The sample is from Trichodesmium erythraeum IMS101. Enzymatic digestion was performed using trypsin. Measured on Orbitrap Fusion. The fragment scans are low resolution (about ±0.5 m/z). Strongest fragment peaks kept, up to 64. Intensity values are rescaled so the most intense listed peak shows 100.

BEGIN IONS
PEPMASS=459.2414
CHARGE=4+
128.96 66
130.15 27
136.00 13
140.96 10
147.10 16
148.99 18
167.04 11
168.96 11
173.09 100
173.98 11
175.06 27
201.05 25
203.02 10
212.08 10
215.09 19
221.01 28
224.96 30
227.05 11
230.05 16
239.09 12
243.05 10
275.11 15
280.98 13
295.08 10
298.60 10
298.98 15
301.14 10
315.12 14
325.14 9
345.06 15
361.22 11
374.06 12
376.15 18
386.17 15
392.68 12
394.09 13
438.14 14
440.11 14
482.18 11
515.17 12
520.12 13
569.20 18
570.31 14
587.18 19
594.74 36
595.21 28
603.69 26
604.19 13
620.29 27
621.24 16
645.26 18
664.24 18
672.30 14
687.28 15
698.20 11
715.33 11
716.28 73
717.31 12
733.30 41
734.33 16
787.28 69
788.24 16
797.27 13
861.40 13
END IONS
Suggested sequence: SIGQEIEDTKIEDTKK [0.99]
Theoretical neutral mass: 1832.9367 Da | Intensity explained: 38% | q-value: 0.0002 | Source protein: Glutamate--tRNA ligase (gltX, Q119Z5) | Location: 477-492 | Neutral mass: 1832.936 Da | Order not fixed by the main ion series: S1-I2, G3-Q4, E7-D8
Identified fragments:
128.96	y1-H2O
147.10	y1
173.09	a2
201.05	b2
230.05	a3
275.11	y2
376.15	y3
386.17	b4
482.18	y8++
515.17	b5
594.74	y10-H2O++
603.69	y10++
620.29	y5
672.30	b12++
715.33	y6-H2O
733.30	y6
734.33	y6 iso1
861.40	y7